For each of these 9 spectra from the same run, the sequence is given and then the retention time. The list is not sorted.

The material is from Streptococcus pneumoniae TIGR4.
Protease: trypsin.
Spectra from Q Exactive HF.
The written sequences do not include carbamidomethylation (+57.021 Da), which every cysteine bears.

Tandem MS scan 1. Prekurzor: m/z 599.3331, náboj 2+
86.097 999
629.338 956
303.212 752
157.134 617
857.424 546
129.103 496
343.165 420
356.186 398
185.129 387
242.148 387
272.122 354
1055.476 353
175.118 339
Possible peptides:
1. IAGVDIPNDKR (confidence 99%)
Marked peaks:
86.097 999 imm L/I
629.338 956 y5
303.212 752 y2
157.134 617 a2
857.424 546 unassigned
129.103 496 unassigned
343.165 420 unassigned
356.186 398 unassigned
185.129 387 b2
242.148 387 b3
272.122 354 int GVD
1055.476 353 unassigned
175.118 339 y1
Recorded at 45.8 min

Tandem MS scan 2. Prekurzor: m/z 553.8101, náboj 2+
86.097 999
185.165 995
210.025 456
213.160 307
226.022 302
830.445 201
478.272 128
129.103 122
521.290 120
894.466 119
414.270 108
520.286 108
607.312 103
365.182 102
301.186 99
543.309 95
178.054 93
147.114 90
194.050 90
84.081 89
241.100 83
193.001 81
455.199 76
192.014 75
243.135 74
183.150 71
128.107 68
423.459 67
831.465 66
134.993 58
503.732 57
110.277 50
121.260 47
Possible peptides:
1. IVSSIELM(ox)AK (confidence 99%)
Marked peaks:
86.097 999 imm L/I
185.165 995 a2
210.025 456 unassigned
213.160 307 b2
226.022 302 unassigned
830.445 201 unassigned
478.272 128 y4
129.103 122 y1-H2O
521.290 120 unassigned
894.466 119 y8
414.270 108 y4-CH4SO
520.286 108 unassigned
607.312 103 y5
365.182 102 y3
301.186 99 y3-CH4SO
543.309 95 unassigned
178.054 93 unassigned
147.114 90 y1
194.050 90 unassigned
84.081 89 imm K-NH3
241.100 83 unassigned
193.001 81 unassigned
455.199 76 unassigned
192.014 75 unassigned
243.135 74 int IE
183.150 71 unassigned
128.107 68 unassigned
423.459 67 unassigned
831.465 66 unassigned
134.993 58 unassigned
503.732 57 unassigned
110.277 50 unassigned
121.260 47 unassigned
Recorded at 50.0 min

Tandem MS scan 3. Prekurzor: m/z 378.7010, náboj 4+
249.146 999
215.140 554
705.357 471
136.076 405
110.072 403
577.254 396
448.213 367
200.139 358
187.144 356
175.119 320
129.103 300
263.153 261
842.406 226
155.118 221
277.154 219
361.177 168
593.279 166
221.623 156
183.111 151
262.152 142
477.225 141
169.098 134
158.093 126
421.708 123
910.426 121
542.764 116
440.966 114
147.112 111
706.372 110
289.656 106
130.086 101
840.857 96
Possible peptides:
1. VNITLEHKESGER (confidence 99%)
Marked peaks:
249.146 999 unassigned
215.140 554 unassigned
705.357 471 y6
136.076 405 unassigned
110.072 403 imm H
577.254 396 y5
448.213 367 y4
200.139 358 unassigned
187.144 356 unassigned
175.119 320 y1
129.103 300 unassigned
263.153 261 unassigned
842.406 226 y7
155.118 221 unassigned
277.154 219 unassigned
361.177 168 y3
593.279 166 unassigned
221.623 156 unassigned
183.111 151 unassigned
262.152 142 unassigned
477.225 141 y8-H2O++
169.098 134 unassigned
158.093 126 y1-NH3
421.708 123 y7++
910.426 121 unassigned
542.764 116 y9++
440.966 114 unassigned
147.112 111 unassigned
706.372 110 unassigned
289.656 106 unassigned
130.086 101 unassigned
840.857 96 unassigned
Recorded at 38.3 min

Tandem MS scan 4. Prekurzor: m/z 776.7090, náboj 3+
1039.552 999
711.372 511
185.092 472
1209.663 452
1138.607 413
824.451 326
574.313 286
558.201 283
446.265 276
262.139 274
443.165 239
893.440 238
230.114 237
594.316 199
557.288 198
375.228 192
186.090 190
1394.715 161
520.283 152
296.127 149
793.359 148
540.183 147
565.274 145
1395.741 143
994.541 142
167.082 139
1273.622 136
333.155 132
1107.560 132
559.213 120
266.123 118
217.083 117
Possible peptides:
1. AASPSEEDFGQAVSQLHQALDK (confidence 99%)
Marked peaks:
1039.552 999 y9
711.372 511 y6
185.092 472 int SP
1209.663 452 y11
1138.607 413 y10
824.451 326 y7
574.313 286 y5
558.201 283 int PSEED
446.265 276 y4
262.139 274 y2
443.165 239 unassigned
893.440 238 y16++
230.114 237 b3
594.316 199 unassigned
557.288 198 y5-NH3
375.228 192 y3
186.090 190 unassigned
1394.715 161 y13
520.283 152 y9++
296.127 149 unassigned
793.359 148 unassigned
540.183 147 unassigned
565.274 145 unassigned
1395.741 143 unassigned
994.541 142 unassigned
167.082 139 int SP-H2O
1273.622 136 unassigned
333.155 132 int FGQ
1107.560 132 unassigned
559.213 120 unassigned
266.123 118 int HQ
217.083 117 int SE
Recorded at 81.3 min

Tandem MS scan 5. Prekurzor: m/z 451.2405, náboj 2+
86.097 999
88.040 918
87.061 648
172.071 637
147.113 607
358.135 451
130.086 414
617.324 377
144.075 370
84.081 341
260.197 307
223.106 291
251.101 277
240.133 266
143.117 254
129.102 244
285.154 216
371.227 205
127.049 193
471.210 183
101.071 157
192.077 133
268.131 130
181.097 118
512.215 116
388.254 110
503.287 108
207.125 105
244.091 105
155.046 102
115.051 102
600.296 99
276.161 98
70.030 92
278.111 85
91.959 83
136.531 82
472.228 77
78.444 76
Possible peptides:
1. NGLNDQIK (confidence 99%)
Marked peaks:
86.097 999 imm L/I
88.040 918 imm D
87.061 648 unassigned
172.071 637 b2
147.113 607 y1
358.135 451 int NDQ
130.086 414 y1-NH3
617.324 377 y5
144.075 370 a2
84.081 341 imm K-NH3
260.197 307 y2
223.106 291 unassigned
251.101 277 unassigned
240.133 266 unassigned
143.117 254 unassigned
129.102 244 y1-H2O
285.154 216 b3
371.227 205 y3-NH3
127.049 193 unassigned
471.210 183 unassigned
101.071 157 imm Q
192.077 133 unassigned
268.131 130 b3-NH3
181.097 118 unassigned
512.215 116 unassigned
388.254 110 y3
503.287 108 y4
207.125 105 unassigned
244.091 105 int DQ
155.046 102 b2-NH3
115.051 102 unassigned
600.296 99 y5-NH3
276.161 98 unassigned
70.030 92 unassigned
278.111 85 unassigned
91.959 83 unassigned
136.531 82 unassigned
472.228 77 unassigned
78.444 76 unassigned
Recorded at 34.7 min

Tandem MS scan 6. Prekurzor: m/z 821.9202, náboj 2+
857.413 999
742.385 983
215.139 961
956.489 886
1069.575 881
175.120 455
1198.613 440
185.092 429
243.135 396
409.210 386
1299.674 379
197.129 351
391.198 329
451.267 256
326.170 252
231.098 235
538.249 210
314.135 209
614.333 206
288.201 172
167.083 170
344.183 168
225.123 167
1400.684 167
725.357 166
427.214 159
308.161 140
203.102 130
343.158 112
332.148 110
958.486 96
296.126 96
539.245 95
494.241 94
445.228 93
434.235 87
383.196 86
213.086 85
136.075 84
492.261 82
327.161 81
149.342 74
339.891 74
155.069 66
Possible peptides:
1. ELTTELVDQYYIR (confidence 99%)
Marked peaks:
857.413 999 y6
742.385 983 y5
215.139 961 a2
956.489 886 y7
1069.575 881 y8
175.120 455 y1
1198.613 440 y9
185.092 429 int TT-H2O
243.135 396 b2
409.210 386 unassigned
1299.674 379 y10
197.129 351 unassigned
391.198 329 unassigned
451.267 256 y3
326.170 252 b3-H2O
231.098 235 int TE
538.249 210 unassigned
314.135 209 int TTE-H2O
614.333 206 y4
288.201 172 y2
167.083 170 unassigned
344.183 168 b3
225.123 167 b2-H2O
1400.684 167 y11
725.357 166 y5-NH3
427.214 159 b4-H2O
308.161 140 unassigned
203.102 130 int TT
343.158 112 unassigned
332.148 110 int TTE
958.486 96 unassigned
296.126 96 unassigned
539.245 95 unassigned
494.241 94 unassigned
445.228 93 b4
434.235 87 y3-NH3
383.196 86 unassigned
213.086 85 int TE-H2O
136.075 84 imm Y
492.261 82 unassigned
327.161 81 unassigned
149.342 74 unassigned
339.891 74 unassigned
155.069 66 unassigned
Recorded at 71.7 min

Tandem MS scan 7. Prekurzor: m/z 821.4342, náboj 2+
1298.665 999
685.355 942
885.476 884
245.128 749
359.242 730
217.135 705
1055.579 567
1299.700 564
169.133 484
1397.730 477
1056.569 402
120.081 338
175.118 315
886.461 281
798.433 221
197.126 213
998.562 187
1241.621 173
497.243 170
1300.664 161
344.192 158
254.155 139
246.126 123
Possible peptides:
1. FPVGGEGISLPNDAIR (confidence 99%)
Marked peaks:
1298.665 999 y13
685.355 942 y6
885.476 884 y8
245.128 749 b2
359.242 730 y3
217.135 705 a2
1055.579 567 y10
1299.700 564 unassigned
169.133 484 int PV-CO
1397.730 477 y14
1056.569 402 unassigned
120.081 338 imm F
175.118 315 y1
886.461 281 unassigned
798.433 221 y7
197.126 213 int PV
998.562 187 y9
1241.621 173 unassigned
497.243 170 unassigned
1300.664 161 unassigned
344.192 158 b3
254.155 139 unassigned
246.126 123 unassigned
Recorded at 69.6 min

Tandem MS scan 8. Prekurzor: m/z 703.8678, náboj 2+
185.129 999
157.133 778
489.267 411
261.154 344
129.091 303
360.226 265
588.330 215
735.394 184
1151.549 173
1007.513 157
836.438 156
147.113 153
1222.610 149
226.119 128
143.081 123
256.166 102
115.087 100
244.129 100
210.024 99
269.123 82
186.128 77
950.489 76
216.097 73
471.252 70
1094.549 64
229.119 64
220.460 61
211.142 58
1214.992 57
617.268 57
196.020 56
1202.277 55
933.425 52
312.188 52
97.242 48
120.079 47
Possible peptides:
1. IAAGSGNTFVEVNK (confidence 99%)
Marked peaks:
185.129 999 b2
157.133 778 a2
489.267 411 y4
261.154 344 y2
129.091 303 unassigned
360.226 265 y3
588.330 215 y5
735.394 184 y6
1151.549 173 y11
1007.513 157 y9
836.438 156 y7
147.113 153 y1
1222.610 149 y12
226.119 128 unassigned
143.081 123 int AA
256.166 102 b3
115.087 100 int AA-CO
244.129 100 y2-NH3
210.024 99 unassigned
269.123 82 unassigned
186.128 77 unassigned
950.489 76 y8
216.097 73 int NT
471.252 70 y4-H2O
1094.549 64 y10
229.119 64 int VE
220.460 61 unassigned
211.142 58 unassigned
1214.992 57 unassigned
617.268 57 unassigned
196.020 56 unassigned
1202.277 55 unassigned
933.425 52 unassigned
312.188 52 unassigned
97.242 48 unassigned
120.079 47 imm F
Recorded at 48.4 min

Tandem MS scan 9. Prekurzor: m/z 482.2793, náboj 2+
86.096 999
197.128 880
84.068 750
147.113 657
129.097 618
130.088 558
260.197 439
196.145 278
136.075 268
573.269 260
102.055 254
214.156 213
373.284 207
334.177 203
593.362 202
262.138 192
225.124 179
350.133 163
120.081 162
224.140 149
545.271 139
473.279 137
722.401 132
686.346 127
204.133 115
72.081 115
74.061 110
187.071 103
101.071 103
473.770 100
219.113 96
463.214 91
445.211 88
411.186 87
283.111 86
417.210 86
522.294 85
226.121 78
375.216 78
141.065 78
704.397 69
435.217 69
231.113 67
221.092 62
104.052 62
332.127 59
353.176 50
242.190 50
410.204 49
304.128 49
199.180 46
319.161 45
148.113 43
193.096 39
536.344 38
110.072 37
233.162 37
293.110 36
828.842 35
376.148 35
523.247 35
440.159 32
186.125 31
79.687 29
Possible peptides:
1. QLEGYLLK (confidence 99%)
Marked peaks:
86.096 999 imm L/I
197.128 880 unassigned
84.068 750 unassigned
147.113 657 y1
129.097 618 unassigned
130.088 558 y1-NH3
260.197 439 y2
196.145 278 unassigned
136.075 268 imm Y
573.269 260 b5-H2O
102.055 254 imm E
214.156 213 a2
373.284 207 y3
334.177 203 int GYL
593.362 202 y5
262.138 192 unassigned
225.124 179 b2-NH3
350.133 163 int EGY
120.081 162 unassigned
224.140 149 b2-H2O
545.271 139 unassigned
473.279 137 p-H2O++
722.401 132 y6
686.346 127 b6-H2O
204.133 115 unassigned
72.081 115 unassigned
74.061 110 unassigned
187.071 103 int EG
101.071 103 a1
473.770 100 p-NH3++
219.113 96 unassigned
463.214 91 unassigned
445.211 88 unassigned
411.186 87 b4-NH3
283.111 86 unassigned
417.210 86 unassigned
522.294 85 unassigned
226.121 78 unassigned
375.216 78 unassigned
141.065 78 unassigned
704.397 69 y6-H2O
435.217 69 unassigned
231.113 67 unassigned
221.092 62 int GY
104.052 62 unassigned
332.127 59 unassigned
353.176 50 b3-H2O
242.190 50 unassigned
410.204 49 b4-H2O
304.128 49 unassigned
199.180 46 unassigned
319.161 45 unassigned
148.113 43 unassigned
193.096 39 int GY-CO
536.344 38 y4
110.072 37 unassigned
233.162 37 unassigned
293.110 36 unassigned
828.842 35 unassigned
376.148 35 unassigned
523.247 35 unassigned
440.159 32 unassigned
186.125 31 unassigned
79.687 29 unassigned
Recorded at 56.7 min